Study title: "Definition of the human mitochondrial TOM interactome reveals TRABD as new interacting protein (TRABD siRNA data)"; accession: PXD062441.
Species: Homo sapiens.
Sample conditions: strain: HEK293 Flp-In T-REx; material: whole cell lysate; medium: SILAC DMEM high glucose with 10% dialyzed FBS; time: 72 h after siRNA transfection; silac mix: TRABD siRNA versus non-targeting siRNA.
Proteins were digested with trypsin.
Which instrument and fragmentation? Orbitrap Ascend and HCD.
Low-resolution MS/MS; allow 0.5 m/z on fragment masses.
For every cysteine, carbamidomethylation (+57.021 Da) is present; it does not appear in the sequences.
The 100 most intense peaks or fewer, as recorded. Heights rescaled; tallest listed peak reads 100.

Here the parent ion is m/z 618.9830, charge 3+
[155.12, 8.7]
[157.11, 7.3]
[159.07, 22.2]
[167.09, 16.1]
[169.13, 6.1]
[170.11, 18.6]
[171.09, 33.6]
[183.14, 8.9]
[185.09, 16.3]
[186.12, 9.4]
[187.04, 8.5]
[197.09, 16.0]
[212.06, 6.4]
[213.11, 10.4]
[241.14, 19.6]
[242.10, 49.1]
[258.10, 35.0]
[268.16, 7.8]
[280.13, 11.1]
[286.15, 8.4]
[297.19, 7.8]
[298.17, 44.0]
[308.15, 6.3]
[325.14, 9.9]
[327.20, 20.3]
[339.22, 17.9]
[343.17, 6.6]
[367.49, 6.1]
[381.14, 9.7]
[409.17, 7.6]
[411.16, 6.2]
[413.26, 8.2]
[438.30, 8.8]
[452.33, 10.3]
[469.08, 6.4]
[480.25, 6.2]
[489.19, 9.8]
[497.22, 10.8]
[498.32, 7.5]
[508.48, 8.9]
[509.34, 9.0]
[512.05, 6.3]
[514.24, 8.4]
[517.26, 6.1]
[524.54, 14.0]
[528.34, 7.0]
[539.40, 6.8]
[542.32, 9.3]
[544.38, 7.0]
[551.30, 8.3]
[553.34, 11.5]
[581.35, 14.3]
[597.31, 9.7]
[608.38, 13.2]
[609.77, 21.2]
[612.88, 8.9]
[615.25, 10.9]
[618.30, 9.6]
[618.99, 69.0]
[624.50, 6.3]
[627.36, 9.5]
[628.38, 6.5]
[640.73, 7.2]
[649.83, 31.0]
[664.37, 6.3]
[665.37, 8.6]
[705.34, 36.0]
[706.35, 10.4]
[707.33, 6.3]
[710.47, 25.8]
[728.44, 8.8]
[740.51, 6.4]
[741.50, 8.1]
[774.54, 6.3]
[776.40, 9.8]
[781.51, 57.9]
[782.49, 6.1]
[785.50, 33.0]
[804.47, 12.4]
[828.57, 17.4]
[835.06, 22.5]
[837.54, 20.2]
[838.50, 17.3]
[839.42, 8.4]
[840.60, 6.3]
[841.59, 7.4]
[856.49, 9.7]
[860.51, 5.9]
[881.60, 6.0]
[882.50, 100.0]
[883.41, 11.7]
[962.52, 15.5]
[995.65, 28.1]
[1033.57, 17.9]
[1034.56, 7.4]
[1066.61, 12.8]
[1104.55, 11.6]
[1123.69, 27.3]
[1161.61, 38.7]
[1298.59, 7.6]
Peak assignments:
- 298.17: y2
- 1161.61: y11
- 705.34: y5
- 258.10: a2
- 785.50: y15^2+
- 649.83: y12^2+
- 835.06: y16^2+
- 159.07: W immonium
- 1033.57: y9
- 185.09: y1
- 167.09: y1-H2O
- 962.52: y8
- 581.35: y11^2+
- 804.47: y6
- 1104.55: y10
- 280.13: y2-H2O
- 325.14: b3-H2O
- 542.32: y4
- 438.30: b9-H2O^2+
- 286.15: b2
- 413.26: y3
- 268.16: b2-H2O
- 1298.59: y12
- 1034.56: y9 isotope
- 539.40: b5-H2O
- 343.17: b3
Sequence: WVGTIHGAAGTVYEDLR(+10.01)
Confidence in the match: 99%
Error: -1.5 ppm | Bonds covered: 14 of 16 | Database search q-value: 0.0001 | Protein: Ubiquitin-conjugating enzyme E2 C (UBE2C, O00762) | Location: 62-78 | Precursor neutral mass: 1853.927 Da